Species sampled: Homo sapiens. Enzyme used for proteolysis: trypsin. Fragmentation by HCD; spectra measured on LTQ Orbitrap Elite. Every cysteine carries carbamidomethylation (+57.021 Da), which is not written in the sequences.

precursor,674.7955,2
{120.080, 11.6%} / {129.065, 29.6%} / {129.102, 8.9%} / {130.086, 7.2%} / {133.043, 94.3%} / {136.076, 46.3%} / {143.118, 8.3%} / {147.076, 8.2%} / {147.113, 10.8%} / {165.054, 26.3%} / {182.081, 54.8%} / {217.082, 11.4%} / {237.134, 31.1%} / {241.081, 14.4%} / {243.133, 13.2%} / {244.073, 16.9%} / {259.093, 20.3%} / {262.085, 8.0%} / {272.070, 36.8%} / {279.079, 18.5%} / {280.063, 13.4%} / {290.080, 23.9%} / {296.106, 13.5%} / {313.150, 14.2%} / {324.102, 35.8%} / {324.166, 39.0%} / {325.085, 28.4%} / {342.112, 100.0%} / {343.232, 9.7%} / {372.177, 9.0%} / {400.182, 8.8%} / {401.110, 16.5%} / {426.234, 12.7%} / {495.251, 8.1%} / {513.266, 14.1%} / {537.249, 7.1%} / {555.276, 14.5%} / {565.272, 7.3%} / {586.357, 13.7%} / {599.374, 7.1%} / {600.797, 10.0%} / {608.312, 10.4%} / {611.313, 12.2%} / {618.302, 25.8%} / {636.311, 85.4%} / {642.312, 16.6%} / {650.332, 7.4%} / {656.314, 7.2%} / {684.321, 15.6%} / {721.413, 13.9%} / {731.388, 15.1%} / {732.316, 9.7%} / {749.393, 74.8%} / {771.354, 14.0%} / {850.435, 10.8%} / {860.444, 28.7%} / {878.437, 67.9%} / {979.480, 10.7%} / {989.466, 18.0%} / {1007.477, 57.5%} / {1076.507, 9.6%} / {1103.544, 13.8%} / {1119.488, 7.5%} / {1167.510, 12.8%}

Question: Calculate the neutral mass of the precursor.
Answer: 1347.576 Da, where the mass equals 2 times (m/z − 1.00728).

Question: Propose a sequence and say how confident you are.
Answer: VHSPSGALEECY
Confidence: almost certain, 99%

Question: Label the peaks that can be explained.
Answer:
342.112 y2
133.043 C(cam) immonium
636.311 b7
749.393 b8
878.437 b9
1007.477 b10
182.081 y1
136.076 Y immonium
324.166 b3
272.070 int. EC-H2O
324.102 y2-H2O
237.134 b2
129.065 int. GA
618.302 b7-H2O
290.080 int. EC
259.093 int. EE
989.466 b10-H2O
731.388 b8-H2O
555.276 int. PSGALE
241.081 int. EE-H2O
313.150 int. PSGA
243.133 int. LE
1167.510 b11
426.234 int. PSGAL
979.480 a10
608.312 a7
372.177 int. LEE
262.085 int. EC-CO
565.272 b6

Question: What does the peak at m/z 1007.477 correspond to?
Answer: That's b10 at m/z 1007.477, in other words the first 10 residues (VHSPSGALEE), charge 1+.